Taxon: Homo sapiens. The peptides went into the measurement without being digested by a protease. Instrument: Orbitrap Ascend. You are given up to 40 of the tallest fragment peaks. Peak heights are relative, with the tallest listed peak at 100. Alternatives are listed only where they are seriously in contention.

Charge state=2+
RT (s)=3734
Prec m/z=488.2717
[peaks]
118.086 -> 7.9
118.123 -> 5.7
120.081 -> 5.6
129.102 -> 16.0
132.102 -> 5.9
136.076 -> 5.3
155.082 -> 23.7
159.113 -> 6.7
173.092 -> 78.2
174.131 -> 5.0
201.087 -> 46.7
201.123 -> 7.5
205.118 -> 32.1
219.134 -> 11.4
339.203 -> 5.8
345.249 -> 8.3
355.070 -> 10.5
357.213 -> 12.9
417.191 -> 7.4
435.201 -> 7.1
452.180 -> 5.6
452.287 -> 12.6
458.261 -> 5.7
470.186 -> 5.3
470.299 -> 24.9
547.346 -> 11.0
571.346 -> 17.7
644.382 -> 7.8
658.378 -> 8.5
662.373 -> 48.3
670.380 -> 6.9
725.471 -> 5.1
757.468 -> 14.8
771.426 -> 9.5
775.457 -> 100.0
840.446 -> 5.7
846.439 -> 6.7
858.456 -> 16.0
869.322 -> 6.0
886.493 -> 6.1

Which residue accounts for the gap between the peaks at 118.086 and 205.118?
Gap of 87.032 observed, consistent with residue mass 87.032 for serine (S).

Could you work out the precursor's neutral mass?
Computed: 974.529 Da. Method: (m/z − 1.00728) × 2.

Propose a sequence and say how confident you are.
AELDKLTSV, 0.99

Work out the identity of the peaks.
ion	m/z
y1	118.086
y2	205.118
y5	547.346
y6	662.373
y7	775.457
b2	201.087
b6	670.380
b7	771.426
b8	858.456
y8-H2O	886.493
b8-H2O	840.446
a2	173.092
LDK internal	357.213
DKLT internal	458.261
LDKL internal	470.299

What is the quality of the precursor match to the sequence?
Compared with the calculated m/z (488.2715), the error amounts to +0.4 ppm.

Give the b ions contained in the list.
b2, b6, b7 and b8.

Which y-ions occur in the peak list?
y1, y2, y5, y6 and y7.

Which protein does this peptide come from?
Centromere protein F (CENPF, P49454), residues 437 to 445.